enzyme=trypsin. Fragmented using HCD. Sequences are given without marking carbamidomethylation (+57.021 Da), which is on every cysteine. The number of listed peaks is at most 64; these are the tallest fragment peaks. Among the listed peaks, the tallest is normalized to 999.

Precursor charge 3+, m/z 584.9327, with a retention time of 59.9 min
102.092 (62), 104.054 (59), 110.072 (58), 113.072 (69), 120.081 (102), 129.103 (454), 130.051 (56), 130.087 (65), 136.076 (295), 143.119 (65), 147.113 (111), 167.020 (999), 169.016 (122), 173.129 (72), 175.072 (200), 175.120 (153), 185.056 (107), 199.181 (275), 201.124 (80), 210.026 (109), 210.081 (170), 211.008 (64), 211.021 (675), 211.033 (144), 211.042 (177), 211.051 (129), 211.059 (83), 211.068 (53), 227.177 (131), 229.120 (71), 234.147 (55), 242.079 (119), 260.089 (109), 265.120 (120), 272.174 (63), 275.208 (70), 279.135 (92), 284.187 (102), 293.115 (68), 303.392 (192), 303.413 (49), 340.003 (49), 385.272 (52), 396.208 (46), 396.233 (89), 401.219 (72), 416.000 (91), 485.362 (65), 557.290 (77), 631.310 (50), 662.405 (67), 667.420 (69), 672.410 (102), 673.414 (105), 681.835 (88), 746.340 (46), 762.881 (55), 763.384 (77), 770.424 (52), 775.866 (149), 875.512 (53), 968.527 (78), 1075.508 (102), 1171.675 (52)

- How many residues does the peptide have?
  A total of 17 residues.

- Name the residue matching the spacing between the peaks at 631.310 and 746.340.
  Subtraction gives 115.030, which matches the residue mass of aspartate (D) (115.027).

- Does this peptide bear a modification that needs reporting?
  No modification to report.

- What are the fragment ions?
  175.120 is y1, 401.219 is y3, 631.310 is y5, 746.340 is y6, 1075.508 is y10, 681.835 is y13^2+, 775.866 is y15^2+, 260.089 is b3, 185.056 is b2-18, 242.079 is b3-18, 175.072 is a2, 104.054 is M immonium

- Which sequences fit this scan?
  DSGMSSLGGSKDETPER, probability 0.99

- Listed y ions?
  y1, y3, y5, y6, y10, y13 and y15.

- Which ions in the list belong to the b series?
  b3.